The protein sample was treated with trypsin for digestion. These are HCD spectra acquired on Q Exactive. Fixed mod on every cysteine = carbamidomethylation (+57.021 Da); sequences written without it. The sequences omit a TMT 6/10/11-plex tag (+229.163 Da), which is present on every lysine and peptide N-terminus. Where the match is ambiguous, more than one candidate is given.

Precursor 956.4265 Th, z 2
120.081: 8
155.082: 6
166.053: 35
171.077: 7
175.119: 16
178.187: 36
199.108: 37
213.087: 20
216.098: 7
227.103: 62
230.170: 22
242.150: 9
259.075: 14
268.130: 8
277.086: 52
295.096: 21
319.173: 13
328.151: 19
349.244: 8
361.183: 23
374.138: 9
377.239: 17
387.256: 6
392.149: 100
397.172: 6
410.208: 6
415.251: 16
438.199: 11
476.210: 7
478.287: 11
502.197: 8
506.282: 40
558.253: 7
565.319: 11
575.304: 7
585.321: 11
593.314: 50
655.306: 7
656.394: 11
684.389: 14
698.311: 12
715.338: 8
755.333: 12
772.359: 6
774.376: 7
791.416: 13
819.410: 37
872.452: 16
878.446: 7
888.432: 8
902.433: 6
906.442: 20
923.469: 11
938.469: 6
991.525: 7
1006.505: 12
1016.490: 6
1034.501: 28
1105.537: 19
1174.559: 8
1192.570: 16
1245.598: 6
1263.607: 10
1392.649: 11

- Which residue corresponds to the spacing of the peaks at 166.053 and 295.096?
  Gap 129.043: glutamate (E), residue mass 129.043.

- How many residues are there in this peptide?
  Number of residues: 15.

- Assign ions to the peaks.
  120.081	imm. F
166.053	y1
199.108	internal-PE-CO
216.098	internal-SQ
227.103	internal-PE
230.170	cleaved tag
277.086	y2-H2O
295.096	y2
328.151	y3-CH4SO
349.244	a1
374.138	y3-H2O
377.239	b1
392.149	y3
478.287	a2
502.197	y4-H2O
506.282	b2
565.319	a3
575.304	b3-H2O
593.314	b3
791.416	a5
819.410	b5
878.446	a6
888.432	b6-H2O
906.442	b6
1006.505	a7
1016.490	b7-H2O
1034.501	b7
1105.537	b8
1174.559	b9-H2O
1192.570	b9
1245.598	b10-H2O
1263.607	b10
1392.649	b11

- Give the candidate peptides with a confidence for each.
  FESPESQASAEQPEM[+15.9949] (0.99)

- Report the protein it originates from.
  Vacuolar protein sorting-associated protein 26A (VPS26A, O75436), residues 313 to 327.

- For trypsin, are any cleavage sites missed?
  Count: 0.